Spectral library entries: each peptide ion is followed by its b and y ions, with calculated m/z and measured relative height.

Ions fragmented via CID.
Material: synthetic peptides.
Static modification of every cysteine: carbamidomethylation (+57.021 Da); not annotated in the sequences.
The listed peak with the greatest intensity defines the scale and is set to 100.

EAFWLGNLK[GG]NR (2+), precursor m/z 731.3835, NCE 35
- m/z 289.162 I 8 y2
- m/z 348.155 I 6 b3
- m/z 464.770 I 2 y7²⁺
- m/z 531.300 I 25 y3
- m/z 534.235 I 10 b4
- m/z 557.809 I 24 y8²⁺
- m/z 631.344 I 30 y9²⁺
- m/z 644.384 I 13 y4
- m/z 647.319 I 23 b5
- m/z 666.862 I 4 y10²⁺
- m/z 704.340 I 13 b6
- m/z 758.427 I 15 y5
- m/z 815.448 I 100 y6
- m/z 818.383 I 3 b7
- m/z 928.532 I 46 y7
- m/z 931.467 I 5 b8
- m/z 1114.612 I 13 y8
- m/z 1173.605 I 6 b9
- m/z 1287.648 I 3 b10

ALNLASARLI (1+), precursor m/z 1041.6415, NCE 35
- m/z 412.255 I 6 b4
- m/z 472.324 I 3 y4
- m/z 483.293 I 7 b5
- m/z 559.356 I 3 y5
- m/z 570.325 I 4 b6
- m/z 630.393 I 6 y6
- m/z 641.362 I 3 b7
- m/z 743.477 I 16 y7
- m/z 797.463 I 100 b8
- m/z 857.520 I 13 y8
- m/z 910.547 I 49 b9
- m/z 970.604 I 4 y9

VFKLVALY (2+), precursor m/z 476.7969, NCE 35
- m/z 182.081 I 53 y1
- m/z 247.144 I 19 b2
- m/z 295.165 I 17 y2
- m/z 329.718 I 4 b6²⁺
- m/z 366.202 I 22 y3
- m/z 375.239 I 4 b3
- m/z 386.260 I 14 b7²⁺
- m/z 465.271 I 4 y4
- m/z 488.323 I 5 b4
- m/z 578.355 I 7 y5
- m/z 587.392 I 45 b5
- m/z 658.429 I 24 b6
- m/z 706.450 I 63 y6
- m/z 771.513 I 100 b7
- m/z 853.518 I 9 y7

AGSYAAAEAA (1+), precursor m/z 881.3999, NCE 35
- m/z 432.209 I 6 y5
- m/z 450.198 I 4 b5
- m/z 503.246 I 19 y6
- m/z 521.235 I 9 b6
- m/z 592.273 I 24 b7
- m/z 721.315 I 17 b8
- m/z 792.352 I 100 b9
- m/z 810.363 I 2 y9